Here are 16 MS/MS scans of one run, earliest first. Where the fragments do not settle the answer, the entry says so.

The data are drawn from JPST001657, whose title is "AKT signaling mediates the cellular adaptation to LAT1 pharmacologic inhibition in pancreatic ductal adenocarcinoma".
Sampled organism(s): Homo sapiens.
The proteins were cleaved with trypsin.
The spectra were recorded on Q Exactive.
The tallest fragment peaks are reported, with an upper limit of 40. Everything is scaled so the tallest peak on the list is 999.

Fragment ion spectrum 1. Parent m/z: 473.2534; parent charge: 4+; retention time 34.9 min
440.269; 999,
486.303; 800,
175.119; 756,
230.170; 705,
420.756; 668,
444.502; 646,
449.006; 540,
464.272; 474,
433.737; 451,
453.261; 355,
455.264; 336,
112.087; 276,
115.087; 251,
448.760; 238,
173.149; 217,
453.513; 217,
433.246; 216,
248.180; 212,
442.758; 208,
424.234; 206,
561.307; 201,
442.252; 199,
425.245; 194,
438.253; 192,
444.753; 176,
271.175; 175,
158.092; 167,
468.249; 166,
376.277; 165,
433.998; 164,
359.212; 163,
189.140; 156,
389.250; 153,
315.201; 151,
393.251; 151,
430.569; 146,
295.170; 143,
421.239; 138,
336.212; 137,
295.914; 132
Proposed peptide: (+229.16)-ERRPDS(+79.97)PTRPTLR (prob. 0.95)
Modifications: a TMT 6/10/11-plex tag on the N-terminus and phosphorylation on S6; Formula: C73[13C]4H134N26[15N]O26P; Share of listed intensity explained: 50%; Source protein: [F-actin]-monooxygenase MICAL3 (MICAL3, Q7RTP6); Residues: 1644-1656; Precursor neutral mass: 1888.984 Da; Residues whose order the peaks leave open: P4-D5, P7-R9, T11-L12
Peaks accounted for: Imm-R-17 (112.087) | y1-17 (158.092) | y1 (175.119) | tag ion (230.170) | y2-17 (271.175) | b5(3+) (295.170) | b3(2+) (336.212) | b1 (359.212) | y3 (389.250) | y7(2+) (420.756) | b5-18(2+) (433.246) | b5-17(2+) (433.737) | b5(2+) (442.252) | b5(2+) 13C (442.758) | precursor-98(4+) (448.760) | y8-98(2+) (455.264) | y4 (486.303) | y10-98(2+) (561.307)

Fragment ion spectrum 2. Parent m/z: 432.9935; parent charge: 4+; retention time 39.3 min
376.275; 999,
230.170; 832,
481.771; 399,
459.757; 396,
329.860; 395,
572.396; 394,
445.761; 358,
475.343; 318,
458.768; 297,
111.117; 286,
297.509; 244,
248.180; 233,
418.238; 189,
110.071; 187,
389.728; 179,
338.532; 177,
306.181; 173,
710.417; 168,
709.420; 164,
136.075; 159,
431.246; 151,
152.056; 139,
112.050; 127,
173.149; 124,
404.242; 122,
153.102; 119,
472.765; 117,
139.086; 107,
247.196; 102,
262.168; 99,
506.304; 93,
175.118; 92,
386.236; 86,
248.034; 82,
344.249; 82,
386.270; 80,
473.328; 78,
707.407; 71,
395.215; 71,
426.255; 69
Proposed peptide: (+229.16)-RHPTGT(+79.97)TPPVK(+229.16) (prob. 0.55); else (+229.16)-RHPTGTT(+79.97)PPVK(+229.16) (prob. 0.40)
Localization is not certain.
Source protein: Paired amphipathic helix protein Sin3a (SIN3A, Q96ST3); Residues: 429-439; Precursor neutral mass: 1727.945 Da
Peaks accounted for, assuming the first: Imm-H (110.071) | tag ion (230.170) | b2(2+) (262.168) | y1 (376.275) | b1 (386.270) | b5(2+) (389.728) | b6-98(2+) (431.246) | y2 (475.343) | b7-98(2+) (481.771) | b2-17 (506.304) | y3 (572.396)

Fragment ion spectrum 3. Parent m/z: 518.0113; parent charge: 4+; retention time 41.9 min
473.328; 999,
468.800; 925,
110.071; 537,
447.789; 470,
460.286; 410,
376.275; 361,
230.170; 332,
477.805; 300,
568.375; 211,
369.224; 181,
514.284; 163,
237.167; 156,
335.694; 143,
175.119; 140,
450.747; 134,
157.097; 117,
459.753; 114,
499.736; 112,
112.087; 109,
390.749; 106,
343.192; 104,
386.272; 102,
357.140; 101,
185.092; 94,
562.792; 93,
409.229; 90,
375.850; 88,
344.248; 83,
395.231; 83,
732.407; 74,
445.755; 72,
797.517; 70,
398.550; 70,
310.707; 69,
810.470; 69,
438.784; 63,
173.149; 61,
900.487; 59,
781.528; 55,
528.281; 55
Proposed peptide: (+229.16)-RSQS(+79.97)FTHSPSGDPK(+229.16) (prob. 0.65); else (+229.16)-RS(+79.97)QSFTHSPSGDPK(+229.16) (prob. 0.30)
Localization is not certain.
Source protein: Centrosomal protein of 170 kDa protein B (CEP170B, Q9Y4F5); Residues: 418-431; Precursor neutral mass: 2068.016 Da
Peaks accounted for, assuming the first: Imm-H (110.071) | Imm-R-17 (112.087) | tag ion (230.170) | y2(2+) (237.167) | b4-98(2+) (335.694) | int. PSGD (357.140) | y1 (376.275) | b1 (386.272) | b5-98(2+) (409.229) | b6-98(2+) (459.753) | y2 (473.328) | b6-18(2+) (499.736) | b7-98(2+) (528.281) | y5 (732.407)

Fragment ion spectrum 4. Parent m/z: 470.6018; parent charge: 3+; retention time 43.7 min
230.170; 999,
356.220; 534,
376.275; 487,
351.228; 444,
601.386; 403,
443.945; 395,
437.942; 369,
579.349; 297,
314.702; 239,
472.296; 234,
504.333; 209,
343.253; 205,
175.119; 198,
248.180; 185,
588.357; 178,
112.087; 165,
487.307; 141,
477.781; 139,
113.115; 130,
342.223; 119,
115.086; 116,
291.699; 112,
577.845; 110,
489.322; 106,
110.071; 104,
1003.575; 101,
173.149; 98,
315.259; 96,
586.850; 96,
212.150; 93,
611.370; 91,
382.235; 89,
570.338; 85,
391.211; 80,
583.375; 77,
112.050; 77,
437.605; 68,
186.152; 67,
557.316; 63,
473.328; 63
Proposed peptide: (+229.16)-LERT(+79.97)PQK(+229.16) (prob. 0.99)
Modifications: a TMT 6/10/11-plex tag on the N-terminus, phosphorylation on T4 and a TMT 6/10/11-plex tag on K7; Formula: C53[13C]8H107N14[15N]2O19P; Share of listed intensity explained: 54%; Source protein: Replication factor C subunit 1 (RFC1, P35251); Residues: 503-509; Precursor neutral mass: 1408.784 Da; Residues whose order the peaks leave open: none
Peaks accounted for: Imm-R-17 (112.087) | tag ion (230.170) | b3(2+) (314.702) | a1 (315.259) | b1 (343.253) | b4-98(2+) (356.220) | y1 (376.275) | precursor-98(3+) (437.942) | b2 (472.296) | y2-17 (487.307) | y2 (504.333) | y3-18 (583.375) | y3 (601.386) | b3-17 (611.370)

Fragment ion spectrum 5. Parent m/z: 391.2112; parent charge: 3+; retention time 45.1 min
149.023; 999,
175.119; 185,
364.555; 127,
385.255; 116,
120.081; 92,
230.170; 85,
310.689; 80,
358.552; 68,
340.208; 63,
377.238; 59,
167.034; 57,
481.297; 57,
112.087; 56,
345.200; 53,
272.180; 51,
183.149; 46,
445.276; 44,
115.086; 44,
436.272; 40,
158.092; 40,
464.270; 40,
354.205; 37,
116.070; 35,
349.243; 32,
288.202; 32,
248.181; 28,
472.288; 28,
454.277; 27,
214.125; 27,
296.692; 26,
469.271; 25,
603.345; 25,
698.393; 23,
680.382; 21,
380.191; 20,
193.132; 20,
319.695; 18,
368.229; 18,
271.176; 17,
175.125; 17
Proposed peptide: (+229.16)-FSRS(+79.97)PIR (prob. 0.99)
Modifications: a TMT 6/10/11-plex tag on the N-terminus and phosphorylation on S4; Formula: C46[13C]4H84N14[15N]O15P; Share of listed intensity explained: 38%; Source protein: Protein SON (SON, P18583); Residues: 2028-2034; Precursor neutral mass: 1170.612 Da; Residues whose order the peaks leave open: none
Peaks accounted for: Imm-R-17 (112.087) | Imm-F (120.081) | y1-17 (158.092) | y1 (175.119) | y3(2+) (193.132) | tag ion (230.170) | y2-17 (271.176) | y2 (288.202) | b3(2+) (310.689) | b4-98(2+) (345.200) | a1 (349.243) | precursor-98(3+) (358.552) | y3-17 (368.229) | b1 (377.238) | y3 (385.255) | a2 (436.272) | y4-98 (454.277) | b2 (464.270) | b3-17 (603.345)

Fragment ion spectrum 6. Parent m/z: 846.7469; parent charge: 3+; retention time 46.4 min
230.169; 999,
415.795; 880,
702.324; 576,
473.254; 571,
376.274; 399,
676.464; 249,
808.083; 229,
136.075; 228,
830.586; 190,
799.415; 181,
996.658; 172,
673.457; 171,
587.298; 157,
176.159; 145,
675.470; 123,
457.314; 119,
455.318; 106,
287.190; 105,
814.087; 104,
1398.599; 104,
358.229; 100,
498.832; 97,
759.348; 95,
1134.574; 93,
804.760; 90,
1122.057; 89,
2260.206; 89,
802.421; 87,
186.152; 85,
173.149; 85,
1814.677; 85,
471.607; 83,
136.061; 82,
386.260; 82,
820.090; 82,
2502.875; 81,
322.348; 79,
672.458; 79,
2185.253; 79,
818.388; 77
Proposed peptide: (+229.16)-GADNDGSGSESGYTT(+79.97)PK(+229.16)K(+229.16) (prob. 0.85)
Modifications: a TMT 6/10/11-plex tag on the N-terminus, phosphorylation on T15, a TMT 6/10/11-plex tag on K17 and a TMT 6/10/11-plex tag on K18; Formula: C95[13C]12H172N24[15N]3O41P; Share of listed intensity explained: 61%; Source protein: FMR1-interacting protein NUFIP2 (NUFIP2, Q7Z417); Residues: 206-223; Precursor neutral mass: 2537.219 Da; Residues whose order the peaks leave open: S7-T15, P16-K17
Peaks accounted for: Imm-Y (136.075) | tag ion (230.169) | b1 (287.190) | b2 (358.229) | y1 (376.274) | y3(2+) (415.795) | int. PK(+229.16) (455.318) | y4-98(2+) (457.314) | b3 (473.254) | b4 (587.298) | b5 (702.324) | b6 (759.348) | precursor-98(3+) (814.087) | y3 (830.586)

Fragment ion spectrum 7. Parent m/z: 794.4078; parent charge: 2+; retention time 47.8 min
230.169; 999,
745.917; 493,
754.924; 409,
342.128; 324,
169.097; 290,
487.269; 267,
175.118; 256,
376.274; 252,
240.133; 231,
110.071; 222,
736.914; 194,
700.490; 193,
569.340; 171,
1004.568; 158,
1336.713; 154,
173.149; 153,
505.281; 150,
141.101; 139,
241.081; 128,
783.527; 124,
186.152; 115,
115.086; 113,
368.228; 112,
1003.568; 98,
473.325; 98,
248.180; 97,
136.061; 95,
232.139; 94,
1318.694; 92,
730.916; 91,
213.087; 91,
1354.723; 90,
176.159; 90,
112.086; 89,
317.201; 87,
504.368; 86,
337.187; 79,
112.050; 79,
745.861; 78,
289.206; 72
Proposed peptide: (+229.16)-SSTPLHS(+79.97)PSPIR (prob. 0.45); else (+229.16)-SST(+79.97)PLHSPSPIR (prob. 0.30); else (+229.16)-SS(+79.97)TPLHSPSPIR (prob. 0.15)
Localization is not certain.
Source protein: BAG family molecular chaperone regulator 3 (BAG3, O95817); Residues: 283-294; Precursor neutral mass: 1586.801 Da
Peaks accounted for, assuming the first: Imm-H (110.071) | Imm-R-17 (112.086) | y1 (175.118) | tag ion (230.169) | a1 (289.206) | b1 (317.201) | y3-17 (368.228) | b3-18 (487.269) | b3 (505.281) | y5 (569.340)

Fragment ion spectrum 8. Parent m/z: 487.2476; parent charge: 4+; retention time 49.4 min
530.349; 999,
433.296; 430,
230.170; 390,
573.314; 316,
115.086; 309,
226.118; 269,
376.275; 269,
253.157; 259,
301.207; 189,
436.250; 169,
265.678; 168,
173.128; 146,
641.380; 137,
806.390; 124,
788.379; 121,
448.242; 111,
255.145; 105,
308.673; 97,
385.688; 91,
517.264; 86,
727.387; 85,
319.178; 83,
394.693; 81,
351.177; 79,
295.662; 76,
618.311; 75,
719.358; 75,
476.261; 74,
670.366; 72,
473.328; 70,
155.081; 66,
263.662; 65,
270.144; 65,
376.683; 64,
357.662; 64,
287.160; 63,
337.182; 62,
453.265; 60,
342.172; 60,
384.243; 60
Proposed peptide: (+229.16)-AM(+15.99)S(+79.97)TTSISSPQPGK(+229.16) (prob. 0.40); else (+229.16)-AM(+15.99)STTSISS(+79.97)PQPGK(+229.16) (prob. 0.20); else (+229.16)-AM(+15.99)ST(+79.97)TSISSPQPGK(+229.16) (prob. 0.10); else (+229.16)-AM(+15.99)STTSIS(+79.97)SPQPGK(+229.16) (prob. 0.10)
Localization is not certain.
Source protein: Drebrin-like protein (DBNL, Q9UJU6); Residues: 267-280; Precursor neutral mass: 1944.961 Da
Peaks accounted for, assuming the first: int. PG (155.081) | int. PQ (226.118) | tag ion (230.170) | y3(2+) (265.678) | b1 (301.207) | y1 (376.275) | b2-64 (384.243) | y2 (433.296) | b2 (448.242) | b3-98 (517.264) | y3 (530.349) | b4-98 (618.311) | y4-17 (641.380) | b5-98 (719.358) | b6-98 (806.390)

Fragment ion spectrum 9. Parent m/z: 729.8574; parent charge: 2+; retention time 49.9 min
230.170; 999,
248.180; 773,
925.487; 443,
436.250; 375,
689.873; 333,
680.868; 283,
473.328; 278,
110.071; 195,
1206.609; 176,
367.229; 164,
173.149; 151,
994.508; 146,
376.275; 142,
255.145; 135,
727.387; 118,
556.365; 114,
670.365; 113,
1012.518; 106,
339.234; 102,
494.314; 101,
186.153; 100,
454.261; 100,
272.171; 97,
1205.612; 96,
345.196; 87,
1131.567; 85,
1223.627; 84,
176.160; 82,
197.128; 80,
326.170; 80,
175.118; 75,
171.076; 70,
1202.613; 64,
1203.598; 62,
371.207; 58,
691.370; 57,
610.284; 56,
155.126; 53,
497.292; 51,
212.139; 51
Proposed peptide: (+229.16)-HS(+79.97)PTGPPGFPR (prob. 0.98)
Modifications: a TMT 6/10/11-plex tag on the N-terminus and phosphorylation on S2; Formula: C60[13C]4H97N17[15N]O19P; Share of listed intensity explained: 49%; Source protein: RNA-binding protein 10 (RBM10, P98175); Residues: 88-98; Precursor neutral mass: 1457.700 Da; Residues whose order the peaks leave open: P3-T4, P6-F9
Peaks accounted for: Imm-H (110.071) | y1 (175.118) | tag ion (230.170) | y2-17 (255.145) | y2 (272.171) | a1 (339.234) | b1 (367.229) | b2-98 (436.250) | y6 (670.365) | precursor-98(2+) (680.868) | b5-98 (691.370) | y7 (727.387) | y9 (925.487) | y10-98 (994.508)

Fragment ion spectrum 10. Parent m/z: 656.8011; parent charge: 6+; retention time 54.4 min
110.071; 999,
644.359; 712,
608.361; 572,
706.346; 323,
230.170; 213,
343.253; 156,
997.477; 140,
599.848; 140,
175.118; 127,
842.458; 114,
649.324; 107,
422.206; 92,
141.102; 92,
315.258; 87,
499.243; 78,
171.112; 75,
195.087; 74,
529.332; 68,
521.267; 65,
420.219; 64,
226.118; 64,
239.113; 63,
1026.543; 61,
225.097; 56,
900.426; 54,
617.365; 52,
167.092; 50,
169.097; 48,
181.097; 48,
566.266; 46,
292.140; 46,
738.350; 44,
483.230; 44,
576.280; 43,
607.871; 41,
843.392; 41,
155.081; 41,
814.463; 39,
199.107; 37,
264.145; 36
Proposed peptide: (+229.16)-IWDPTPSHT(+79.97)PAGAATPGRGDTPGHAT(+79.97)PGHGGATSSAR (prob. 0.40); else (+229.16)-IWDPTPSHTPAGAAT(+79.97)PGRGDTPGHAT(+79.97)PGHGGATSSAR (prob. 0.20); else (+229.16)-IWDPTPSHTPAGAATPGRGDT(+79.97)PGHAT(+79.97)PGHGGATSSAR (prob. 0.15); else (+229.16)-IWDPTPSHT(+79.97)PAGAATPGRGDT(+79.97)PGHATPGHGGATSSAR (prob. 0.05)
Localization is not certain.
Precursor neutral mass: 3934.763 Da
Peaks accounted for, assuming the first: Imm-H (110.071) | int. PA-28 (141.102) | int. PG (155.081) | int. GH-28 (167.092) | int. PA (169.097) | int. PT-28 (171.112) | y1 (175.118) | int. PT-18 (181.097) | int. GH (195.087) | int. PT (199.107) | int. SH (225.097) | int. PAG (226.118) | tag ion (230.170) | int. PGH (292.140) | a1 (315.258) | b1 (343.253) | y4 (420.219) | y9(2+) (422.206) | int. PGRGD (483.230) | y11(2+) (499.243) | y5 (521.267) | b2 (529.332) | y13-98(2+) (576.280) | b3 (644.359) | y7 (649.324) | y8 (706.346) | a5 (814.463) | b5 (842.458) | y10 (900.426) | y11 (997.477) | b7 (1026.543)

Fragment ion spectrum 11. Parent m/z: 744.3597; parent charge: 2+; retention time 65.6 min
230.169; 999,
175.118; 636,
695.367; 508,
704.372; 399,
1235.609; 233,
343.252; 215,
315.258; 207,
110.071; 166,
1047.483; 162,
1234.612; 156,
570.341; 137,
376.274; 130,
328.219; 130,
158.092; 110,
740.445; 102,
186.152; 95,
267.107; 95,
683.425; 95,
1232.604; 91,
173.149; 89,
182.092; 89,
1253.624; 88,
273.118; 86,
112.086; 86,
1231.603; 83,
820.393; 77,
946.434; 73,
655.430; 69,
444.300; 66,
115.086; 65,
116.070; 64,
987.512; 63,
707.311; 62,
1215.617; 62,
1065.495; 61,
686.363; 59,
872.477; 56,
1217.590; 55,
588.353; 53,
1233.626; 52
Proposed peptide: (+229.16)-LTGS(+79.97)LGC(+57.02)SIDR (prob. 0.99)
Modifications: a TMT 6/10/11-plex tag on the N-terminus, phosphorylation on S4 and carbamidomethylation on C7; Formula: C55[13C]4H104N16[15N]O23PS; Share of listed intensity explained: 61%; Source protein: Lysosomal-trafficking regulator (LYST, Q99698); Residues: 2121-2131; Precursor neutral mass: 1486.705 Da; Residues whose order the peaks leave open: G3-S4, G6-D10
Peaks accounted for: Imm-R-17 (112.086) | y1-17 (158.092) | y1 (175.118) | tag ion (230.169) | y2-17 (273.118) | a1 (315.258) | b1 (343.252) | b2 (444.300) | b4-98 (570.341) | b5-98 (683.425) | precursor-98(2+) (695.367) | y6 (707.311) | b6-98 (740.445) | y7 (820.393) | y9-98 (946.434) | b8-98 (987.512) | y10-98 (1047.483) | b10-98 (1215.617)

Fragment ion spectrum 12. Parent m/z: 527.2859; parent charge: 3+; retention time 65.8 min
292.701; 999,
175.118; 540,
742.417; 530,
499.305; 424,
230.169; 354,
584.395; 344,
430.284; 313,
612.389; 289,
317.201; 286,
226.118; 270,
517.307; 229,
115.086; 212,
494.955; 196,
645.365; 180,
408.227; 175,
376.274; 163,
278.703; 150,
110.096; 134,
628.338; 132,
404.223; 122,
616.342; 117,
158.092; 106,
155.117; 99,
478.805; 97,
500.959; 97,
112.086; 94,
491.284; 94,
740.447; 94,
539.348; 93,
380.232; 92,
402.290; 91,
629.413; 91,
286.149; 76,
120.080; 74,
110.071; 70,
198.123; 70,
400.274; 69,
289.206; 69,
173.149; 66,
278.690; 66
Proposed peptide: (+229.16)-SLS(+79.97)LQPQLTQR (prob. 0.99)
Modifications: a TMT 6/10/11-plex tag on the N-terminus and phosphorylation on S3; Formula: C62[13C]4H116N18[15N]O23P; Share of listed intensity explained: 55%; Source protein: Thromboxane A2 receptor (TBXA2R, P21731); Residues: 329-339; Precursor neutral mass: 1578.836 Da; Residues whose order the peaks leave open: S3-Q5, T9-Q10
Peaks accounted for: Imm-R-17 (112.086) | y1-17 (158.092) | y1 (175.118) | int. QP-28 (198.123) | int. QP (226.118) | tag ion (230.169) | y2-17 (286.149) | a1 (289.206) | b1 (317.201) | a2 (402.290) | y3 (404.223) | b2 (430.284) | b3-98 (499.305) | y4 (517.307) | b4-98 (612.389) | y5-17 (628.338) | y5 (645.365) | b5-98 (740.447) | y6 (742.417)

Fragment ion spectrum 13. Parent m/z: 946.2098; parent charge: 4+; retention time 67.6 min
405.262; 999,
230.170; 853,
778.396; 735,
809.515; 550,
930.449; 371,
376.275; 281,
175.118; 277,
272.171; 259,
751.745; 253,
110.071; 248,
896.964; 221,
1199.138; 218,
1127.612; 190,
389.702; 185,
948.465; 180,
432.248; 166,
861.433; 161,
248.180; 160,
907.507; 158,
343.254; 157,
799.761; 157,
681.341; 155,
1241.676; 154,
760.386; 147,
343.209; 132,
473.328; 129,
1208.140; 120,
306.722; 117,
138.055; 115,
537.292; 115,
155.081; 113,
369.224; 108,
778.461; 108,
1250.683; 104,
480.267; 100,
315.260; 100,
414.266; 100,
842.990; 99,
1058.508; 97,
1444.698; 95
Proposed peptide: (+229.16)-LLRQS(+79.97)PPLPGREEEPGLGDSGIQST(+79.97)PGSGHAPR (prob. 0.85)
Modifications: a TMT 6/10/11-plex tag on the N-terminus, phosphorylation on S5 and phosphorylation on T25; Formula: C152[13C]4H256N47[15N]O57P2; Share of listed intensity explained: 67%; Source protein: Palmitoyltransferase ZDHHC5 (ZDHHC5, Q9C0B5); Residues: 550-582; Precursor neutral mass: 3780.810 Da; Residues whose order the peaks leave open: L2-R3, Q4-T25, G27-S28
Peaks accounted for: Imm-H (110.071) | int. PG (155.081) | y1 (175.118) | tag ion (230.170) | y2 (272.171) | b3(2+) (306.722) | a1 (315.260) | y3 (343.209) | b1 (343.254) | y8(2+) (389.702) | b5-98(2+) (405.262) | y4 (480.267) | y5 (537.292) | y7 (681.341) | y8-18 (760.386) | y8 (778.396) | b12-98(2+) (778.461) | b5-98 (809.515) | b13-98(2+) (842.990) | y9-98 (861.433) | y10-98 (948.465) | b21-98(2+) (1199.138)

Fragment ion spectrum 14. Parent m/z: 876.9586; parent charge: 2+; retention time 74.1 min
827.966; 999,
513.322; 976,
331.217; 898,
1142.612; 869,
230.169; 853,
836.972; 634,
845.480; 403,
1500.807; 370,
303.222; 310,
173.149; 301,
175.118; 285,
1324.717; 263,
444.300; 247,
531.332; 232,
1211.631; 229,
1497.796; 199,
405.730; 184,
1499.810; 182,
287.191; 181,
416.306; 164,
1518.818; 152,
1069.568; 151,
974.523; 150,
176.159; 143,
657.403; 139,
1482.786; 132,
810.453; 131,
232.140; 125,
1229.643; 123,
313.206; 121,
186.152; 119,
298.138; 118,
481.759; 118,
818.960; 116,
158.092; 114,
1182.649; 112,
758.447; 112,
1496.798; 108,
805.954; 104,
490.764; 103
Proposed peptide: (+229.16)-TIS(+79.97)PAESTALLQGR (prob. 0.99)
Modifications: a TMT 6/10/11-plex tag on the N-terminus and phosphorylation on S3; Formula: C69[13C]4H127N19[15N]O27P; Share of listed intensity explained: 68%; Source protein: Centromere protein C (CENPC, Q03188); Residues: 331-344; Precursor neutral mass: 1751.903 Da; Residues whose order the peaks leave open: P4-A5, A9-Q12
Peaks accounted for: y1-17 (158.092) | y1 (175.118) | tag ion (230.169) | y2 (232.140) | int. PAE (298.138) | a1 (303.222) | b1 (331.217) | a2 (416.306) | b2 (444.300) | b3-98 (513.322) | y6 (657.403) | y7 (758.447) | b6-98 (810.453) | precursor-98(2+) (827.966) | y8 (845.480) | y9 (974.523) | b9-98 (1069.568) | y11 (1142.612) | b10-98 (1182.649) | y12-98 (1211.631) | y13-98 (1324.717)

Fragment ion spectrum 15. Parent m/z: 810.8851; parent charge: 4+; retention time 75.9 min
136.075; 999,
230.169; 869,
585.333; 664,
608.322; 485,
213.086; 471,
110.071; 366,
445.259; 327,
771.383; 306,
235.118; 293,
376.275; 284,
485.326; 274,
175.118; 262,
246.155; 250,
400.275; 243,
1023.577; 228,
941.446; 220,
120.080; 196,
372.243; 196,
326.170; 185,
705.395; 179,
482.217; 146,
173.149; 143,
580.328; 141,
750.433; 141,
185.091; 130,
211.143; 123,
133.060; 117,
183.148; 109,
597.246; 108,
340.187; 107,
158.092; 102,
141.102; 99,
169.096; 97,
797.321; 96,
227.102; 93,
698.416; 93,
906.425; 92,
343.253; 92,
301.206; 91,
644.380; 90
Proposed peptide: (+229.16)-SQYYS(+79.97)TVGGSHPHSEQYPDLLPLEAR (prob. 0.30); else (+229.16)-SQYYSTVGGSHPHSEQY(+79.97)PDLLPLEAR (prob. 0.20); else (+229.16)-SQYYST(+79.97)VGGSHPHSEQYPDLLPLEAR (prob. 0.15); else (+229.16)-SQYYSTVGGSHPHS(+79.97)EQYPDLLPLEAR (prob. 0.10)
Localization is not certain.
Precursor neutral mass: 3239.511 Da
Peaks accounted for, assuming the first: Imm-H (110.071) | Imm-Y (136.075) | y1-17 (158.092) | y1 (175.118) | int. LP-28 (183.148) | int. PD-28 (185.091) | int. LP (211.143) | int. PD (213.086) | tag ion (230.169) | int. HP (235.118) | y2 (246.155) | int. PDL (326.170) | int. PLE (340.187) | b2 (445.259) | a3 (580.328) | y5 (585.333) | b3 (608.322) | y6 (698.416) | b4 (771.383) | b6-98 (941.446) | y9 (1023.577)

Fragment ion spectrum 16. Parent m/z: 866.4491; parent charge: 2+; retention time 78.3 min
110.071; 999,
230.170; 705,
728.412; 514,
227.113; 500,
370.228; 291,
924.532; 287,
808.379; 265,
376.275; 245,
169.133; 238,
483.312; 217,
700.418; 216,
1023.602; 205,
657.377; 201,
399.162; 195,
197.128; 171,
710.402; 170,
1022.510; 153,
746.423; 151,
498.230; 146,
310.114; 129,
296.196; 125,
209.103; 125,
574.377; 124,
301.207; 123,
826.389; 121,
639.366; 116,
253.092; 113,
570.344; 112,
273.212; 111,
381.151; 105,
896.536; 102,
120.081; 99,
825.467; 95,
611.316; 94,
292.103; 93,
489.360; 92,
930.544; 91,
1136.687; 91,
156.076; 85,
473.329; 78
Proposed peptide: (+229.16)-AS(+79.97)LSSAPVVLVGDHA (prob. 0.98)
Modifications: a TMT 6/10/11-plex tag on the N-terminus and phosphorylation on S2; Formula: C70[13C]4H124N18[15N]O26P; Share of listed intensity explained: 79%; Source protein: MAP kinase-interacting serine/threonine-protein kinase 2 (MKNK2, Q9HBH9); Residues: 451-465; Precursor neutral mass: 1730.884 Da; Residues whose order the peaks leave open: S2-A6, P7-V8, G12-D13, H14-A15
Peaks accounted for: Imm-H (110.071) | int. PV-28 (169.133) | int. PV (197.128) | y2-18 (209.103) | y2 (227.113) | tag ion (230.170) | int. DH (253.092) | a1 (273.212) | int. PVV (296.196) | b1 (301.207) | int. GDH (310.114) | b2-98 (370.228) | y4-18 (381.151) | y4 (399.162) | b3-98 (483.312) | y5 (498.230) | b4-98 (570.344) | y6 (611.316) | b5-98 (657.377) | b6-98 (728.412) | b6-18 (808.379) | b7-98 (825.467) | b6 (826.389) | b8-98 (924.532) | b8 (1022.510) | b9-98 (1023.602) | b10-98 (1136.687)